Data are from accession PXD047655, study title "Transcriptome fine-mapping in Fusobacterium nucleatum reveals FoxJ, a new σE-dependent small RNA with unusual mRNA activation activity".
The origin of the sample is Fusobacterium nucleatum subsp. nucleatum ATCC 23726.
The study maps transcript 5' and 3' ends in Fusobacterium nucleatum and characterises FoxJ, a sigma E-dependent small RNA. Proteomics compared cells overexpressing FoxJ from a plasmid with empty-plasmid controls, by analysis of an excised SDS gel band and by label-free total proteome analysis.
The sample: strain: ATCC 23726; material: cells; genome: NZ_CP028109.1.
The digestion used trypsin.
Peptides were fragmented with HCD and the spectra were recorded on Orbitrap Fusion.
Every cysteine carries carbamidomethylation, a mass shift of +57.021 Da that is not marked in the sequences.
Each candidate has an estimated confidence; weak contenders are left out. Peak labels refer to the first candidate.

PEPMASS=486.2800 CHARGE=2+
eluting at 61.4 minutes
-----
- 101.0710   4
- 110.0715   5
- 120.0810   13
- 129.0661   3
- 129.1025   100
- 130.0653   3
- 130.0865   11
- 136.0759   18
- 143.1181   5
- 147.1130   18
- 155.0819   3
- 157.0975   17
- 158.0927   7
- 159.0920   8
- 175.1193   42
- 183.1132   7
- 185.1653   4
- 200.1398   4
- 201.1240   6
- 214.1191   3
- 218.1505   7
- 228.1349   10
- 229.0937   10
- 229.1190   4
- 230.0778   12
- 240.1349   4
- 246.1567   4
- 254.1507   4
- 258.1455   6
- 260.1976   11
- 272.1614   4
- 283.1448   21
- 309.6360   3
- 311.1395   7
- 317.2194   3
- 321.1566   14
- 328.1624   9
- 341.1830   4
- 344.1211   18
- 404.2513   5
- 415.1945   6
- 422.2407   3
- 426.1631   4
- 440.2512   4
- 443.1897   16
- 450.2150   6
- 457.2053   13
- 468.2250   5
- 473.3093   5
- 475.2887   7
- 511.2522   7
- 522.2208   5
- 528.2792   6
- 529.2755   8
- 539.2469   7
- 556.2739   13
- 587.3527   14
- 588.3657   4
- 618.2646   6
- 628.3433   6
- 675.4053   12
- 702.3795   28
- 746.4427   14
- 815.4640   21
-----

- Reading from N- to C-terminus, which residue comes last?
  Lysine, written K.

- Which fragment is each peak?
  147.1130 -> y1; 260.1976 -> y2; 473.3093 -> y4; 587.3527 -> y5; 702.3795 -> y6; 815.4640 -> y7; 157.0975 -> b2; 130.0865 -> y1-NH3; 129.1025 -> a2; 328.1624 -> internal-NNV; 344.1211 -> internal-DNN; 443.1897 -> internal-DNNV; 457.2053 -> internal-LDNN

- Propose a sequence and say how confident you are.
  * GVLDNNVIK	almost certain

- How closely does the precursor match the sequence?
  Compared with the calculated m/z (486.2796), the error amounts to +0.7 ppm.

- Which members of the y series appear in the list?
  y1, y2, y4, y5, y6 and y7.

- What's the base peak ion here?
  m/z 129.1025 is assigned as a2, that is, the first 2 residues (GV), charge 1+, minus CO.

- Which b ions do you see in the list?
  b2.